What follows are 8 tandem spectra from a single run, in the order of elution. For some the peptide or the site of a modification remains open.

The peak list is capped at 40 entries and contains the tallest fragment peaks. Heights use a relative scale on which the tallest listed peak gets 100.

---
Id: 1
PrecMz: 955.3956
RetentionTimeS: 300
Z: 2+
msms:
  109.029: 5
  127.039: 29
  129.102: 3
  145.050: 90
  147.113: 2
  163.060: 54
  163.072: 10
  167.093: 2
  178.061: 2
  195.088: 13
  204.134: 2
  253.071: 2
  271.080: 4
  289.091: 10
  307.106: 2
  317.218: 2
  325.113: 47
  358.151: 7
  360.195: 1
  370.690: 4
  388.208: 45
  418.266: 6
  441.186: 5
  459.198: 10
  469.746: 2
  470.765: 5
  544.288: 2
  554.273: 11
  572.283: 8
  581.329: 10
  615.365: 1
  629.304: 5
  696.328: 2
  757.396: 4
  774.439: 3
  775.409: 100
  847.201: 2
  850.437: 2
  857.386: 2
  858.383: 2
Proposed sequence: unassigned

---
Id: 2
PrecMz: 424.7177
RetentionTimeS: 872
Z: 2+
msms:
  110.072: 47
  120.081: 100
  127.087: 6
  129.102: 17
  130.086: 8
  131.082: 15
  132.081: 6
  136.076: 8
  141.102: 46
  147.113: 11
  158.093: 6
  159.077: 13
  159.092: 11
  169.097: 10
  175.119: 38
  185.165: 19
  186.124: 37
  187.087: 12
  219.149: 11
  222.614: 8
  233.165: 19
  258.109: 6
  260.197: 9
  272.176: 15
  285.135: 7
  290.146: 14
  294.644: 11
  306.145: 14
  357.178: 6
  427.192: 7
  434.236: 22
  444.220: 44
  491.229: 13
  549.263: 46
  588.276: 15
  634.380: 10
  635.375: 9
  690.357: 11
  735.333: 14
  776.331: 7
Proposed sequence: LWDTASR
Estimated confidence: 0.80
Other contenders: none
Assignments:
  158.093 y1-NH3
  159.092 imm(W)
  175.119 y1
  272.176 a2
  434.236 y4
  549.263 y5
  735.333 y6

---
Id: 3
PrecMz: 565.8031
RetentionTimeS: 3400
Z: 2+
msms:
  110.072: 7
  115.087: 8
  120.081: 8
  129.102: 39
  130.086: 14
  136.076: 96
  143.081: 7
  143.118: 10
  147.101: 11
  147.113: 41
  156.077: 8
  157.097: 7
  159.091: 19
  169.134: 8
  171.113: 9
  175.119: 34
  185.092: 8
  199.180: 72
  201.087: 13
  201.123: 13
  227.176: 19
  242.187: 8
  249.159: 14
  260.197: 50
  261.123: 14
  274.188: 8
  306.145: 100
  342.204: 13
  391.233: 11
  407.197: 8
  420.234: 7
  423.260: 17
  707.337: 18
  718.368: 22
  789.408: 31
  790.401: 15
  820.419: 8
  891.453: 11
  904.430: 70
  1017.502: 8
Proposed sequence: LLDAGC(cam)NIVR
Estimated confidence: 0.85
Other contenders: LLDAGC(cam)NVLR - 0.05
More than one sequence is compatible with the scan.
Elemental formula: C47H83N15O15S
Intensity explained: 30%
Species: Chlamydomonas reinhardtii
Residues whose order the peaks leave open: G5-I8
Assignments for the first candidate:
  175.119 y1
  199.180 a2
  227.176 b2
  274.188 y2
  342.204 b3
  718.368 y6
  789.408 y7
  904.430 y8

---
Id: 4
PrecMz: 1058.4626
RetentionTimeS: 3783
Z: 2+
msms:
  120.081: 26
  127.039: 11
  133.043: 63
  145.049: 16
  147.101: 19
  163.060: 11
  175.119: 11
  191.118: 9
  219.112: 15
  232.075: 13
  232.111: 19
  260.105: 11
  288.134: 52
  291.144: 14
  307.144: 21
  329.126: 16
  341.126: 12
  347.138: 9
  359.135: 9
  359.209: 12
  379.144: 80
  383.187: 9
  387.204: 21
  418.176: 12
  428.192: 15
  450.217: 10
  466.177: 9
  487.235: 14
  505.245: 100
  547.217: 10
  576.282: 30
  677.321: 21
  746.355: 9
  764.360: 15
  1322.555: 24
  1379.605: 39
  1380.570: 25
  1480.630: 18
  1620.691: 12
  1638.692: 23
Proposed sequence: unknown

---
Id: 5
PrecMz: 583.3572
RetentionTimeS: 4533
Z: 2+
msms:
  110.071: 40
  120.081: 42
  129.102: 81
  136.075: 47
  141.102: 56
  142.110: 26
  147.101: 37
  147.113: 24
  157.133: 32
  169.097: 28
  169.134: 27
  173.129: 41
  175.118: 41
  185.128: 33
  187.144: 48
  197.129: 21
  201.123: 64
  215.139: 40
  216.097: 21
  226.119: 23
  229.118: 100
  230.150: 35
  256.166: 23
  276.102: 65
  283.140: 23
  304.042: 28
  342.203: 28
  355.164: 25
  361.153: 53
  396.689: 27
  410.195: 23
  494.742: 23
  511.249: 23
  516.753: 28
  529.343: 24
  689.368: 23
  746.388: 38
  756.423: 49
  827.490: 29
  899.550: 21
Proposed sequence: VAPAGQLLIAGR
Estimated confidence: 0.55
Other contenders: none
Assignments:
  175.118 y1
  529.343 y5

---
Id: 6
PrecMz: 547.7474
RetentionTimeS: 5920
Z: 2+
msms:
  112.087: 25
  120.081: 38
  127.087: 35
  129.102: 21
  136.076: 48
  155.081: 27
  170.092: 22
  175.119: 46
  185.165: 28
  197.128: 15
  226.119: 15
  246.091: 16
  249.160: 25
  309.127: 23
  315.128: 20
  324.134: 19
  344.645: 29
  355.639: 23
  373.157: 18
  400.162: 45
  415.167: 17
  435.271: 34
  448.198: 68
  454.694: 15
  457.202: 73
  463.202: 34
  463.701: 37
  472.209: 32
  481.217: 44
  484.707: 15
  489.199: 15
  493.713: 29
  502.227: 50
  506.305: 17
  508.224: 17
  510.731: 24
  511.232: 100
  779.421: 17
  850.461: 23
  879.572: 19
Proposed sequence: unknown

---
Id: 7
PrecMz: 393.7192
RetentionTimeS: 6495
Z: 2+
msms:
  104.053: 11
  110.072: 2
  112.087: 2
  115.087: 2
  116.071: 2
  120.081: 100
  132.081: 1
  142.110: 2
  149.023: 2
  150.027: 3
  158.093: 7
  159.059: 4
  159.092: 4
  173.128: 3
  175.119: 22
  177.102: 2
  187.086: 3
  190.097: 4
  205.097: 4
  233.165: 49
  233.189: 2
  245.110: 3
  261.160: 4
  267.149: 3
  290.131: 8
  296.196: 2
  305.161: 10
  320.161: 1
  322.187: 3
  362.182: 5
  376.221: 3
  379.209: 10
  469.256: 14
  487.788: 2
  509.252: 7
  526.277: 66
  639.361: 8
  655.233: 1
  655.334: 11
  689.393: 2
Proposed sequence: no reliable match

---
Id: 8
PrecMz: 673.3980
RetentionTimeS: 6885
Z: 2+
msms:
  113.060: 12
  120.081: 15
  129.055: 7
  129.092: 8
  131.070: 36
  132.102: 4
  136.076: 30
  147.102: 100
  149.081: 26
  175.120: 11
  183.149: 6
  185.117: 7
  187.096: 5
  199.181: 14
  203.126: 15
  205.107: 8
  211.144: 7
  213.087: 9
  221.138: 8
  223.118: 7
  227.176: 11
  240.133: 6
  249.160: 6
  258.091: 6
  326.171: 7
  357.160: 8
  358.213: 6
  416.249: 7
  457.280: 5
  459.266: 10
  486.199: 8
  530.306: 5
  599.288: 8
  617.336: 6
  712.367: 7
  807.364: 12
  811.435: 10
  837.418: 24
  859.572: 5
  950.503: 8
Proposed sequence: TGQAEVVFLLLR
Estimated confidence: 0.45
Other contenders: none
Assignments:
  120.081 imm(F)
  175.120 y1
  859.572 y7

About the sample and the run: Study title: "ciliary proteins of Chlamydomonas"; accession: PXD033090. Taxon: Chlamydomonas reinhardtii. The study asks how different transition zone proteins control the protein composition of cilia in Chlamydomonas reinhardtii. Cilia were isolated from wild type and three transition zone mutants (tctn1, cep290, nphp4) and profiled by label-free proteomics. Recorded for this sample: strain: 21gr (CC-1690, mt+); genotype: wild type; material: cilia. enzyme=trypsin. Fragmentation was carried out by HCD, with Q Exactive HF as the instrument.